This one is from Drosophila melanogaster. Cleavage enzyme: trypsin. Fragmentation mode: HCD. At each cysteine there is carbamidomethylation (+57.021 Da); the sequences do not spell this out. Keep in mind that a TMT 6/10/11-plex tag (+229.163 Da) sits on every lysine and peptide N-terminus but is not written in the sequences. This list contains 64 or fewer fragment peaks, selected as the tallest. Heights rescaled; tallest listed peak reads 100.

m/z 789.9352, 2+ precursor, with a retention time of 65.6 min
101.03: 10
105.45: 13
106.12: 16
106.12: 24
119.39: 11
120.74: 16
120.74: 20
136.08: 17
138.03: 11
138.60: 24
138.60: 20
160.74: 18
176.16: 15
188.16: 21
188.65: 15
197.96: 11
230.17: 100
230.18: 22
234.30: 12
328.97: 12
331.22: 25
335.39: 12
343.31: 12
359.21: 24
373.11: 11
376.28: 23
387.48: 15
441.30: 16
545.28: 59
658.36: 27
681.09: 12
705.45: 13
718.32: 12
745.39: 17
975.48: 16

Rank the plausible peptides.
EADLSTEVEK
Match confidence: 0.99

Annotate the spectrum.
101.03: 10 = none
105.45: 13 = none
106.12: 16 = none
106.12: 24 = none
119.39: 11 = none
120.74: 16 = none
120.74: 20 = none
136.08: 17 = none
138.03: 11 = none
138.60: 24 = none
138.60: 20 = none
160.74: 18 = none
176.16: 15 = none
188.16: 21 = none
188.65: 15 = none
197.96: 11 = none
230.17: 100 = whole tag
230.18: 22 = none
234.30: 12 = none
328.97: 12 = none
331.22: 25 = a1
335.39: 12 = none
343.31: 12 = none
359.21: 24 = b1
373.11: 11 = none
376.28: 23 = y1
387.48: 15 = none
441.30: 16 = none
545.28: 59 = b3
658.36: 27 = b4
681.09: 12 = none
705.45: 13 = none
718.32: 12 = none
745.39: 17 = b5
975.48: 16 = b7

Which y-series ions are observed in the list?
y1.

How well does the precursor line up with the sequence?
The calculated m/z equals 789.9350; accordingly, the error equals +0.3 ppm.

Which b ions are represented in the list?
b1, b3, b4, b5 and b7.

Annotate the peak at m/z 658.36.
What appears at m/z 658.36 is b4, namely the first 4 residues (EADL), charge 1+.